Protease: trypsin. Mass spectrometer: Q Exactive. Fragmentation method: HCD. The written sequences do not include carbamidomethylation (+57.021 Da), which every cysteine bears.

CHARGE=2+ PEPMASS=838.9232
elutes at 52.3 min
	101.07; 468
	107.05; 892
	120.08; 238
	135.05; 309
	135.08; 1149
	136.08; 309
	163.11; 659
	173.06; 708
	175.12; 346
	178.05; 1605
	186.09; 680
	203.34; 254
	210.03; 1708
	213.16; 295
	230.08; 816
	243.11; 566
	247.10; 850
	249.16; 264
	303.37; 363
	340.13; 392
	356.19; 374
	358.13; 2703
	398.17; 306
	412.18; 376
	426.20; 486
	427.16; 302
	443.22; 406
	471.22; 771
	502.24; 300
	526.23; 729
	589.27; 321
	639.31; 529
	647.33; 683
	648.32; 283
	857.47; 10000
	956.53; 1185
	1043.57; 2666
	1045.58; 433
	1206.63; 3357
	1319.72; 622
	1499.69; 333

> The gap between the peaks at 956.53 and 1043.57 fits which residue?
Taking the difference yields 87.04, in agreement with serine (S), residue mass 87.03.

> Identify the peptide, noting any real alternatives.
1. N(+0.98)GGQIYSVPIGGMVQR: 98%

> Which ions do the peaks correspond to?
857.47 = y8, 1206.63 = y11, 358.13 = b4, 1043.57 = y10, 956.53 = y9, 230.08 = b3, 471.22 = b5, 173.06 = b2, 647.33 = y6, 186.09 = int. GQ, 1319.72 = y12, 243.11 = int. GGQ, 101.07 = Q immonium, 443.22 = a5, 340.13 = b4-H2O, 356.19 = int. GGQI, 175.12 = y1, 136.08 = Y immonium

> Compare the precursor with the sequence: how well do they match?
We calculate m/z 838.9249, so the error is -2.0 ppm.

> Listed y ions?
y1, y6, y8, y9, y10, y11 and y12.

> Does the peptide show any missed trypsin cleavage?
No missed sites.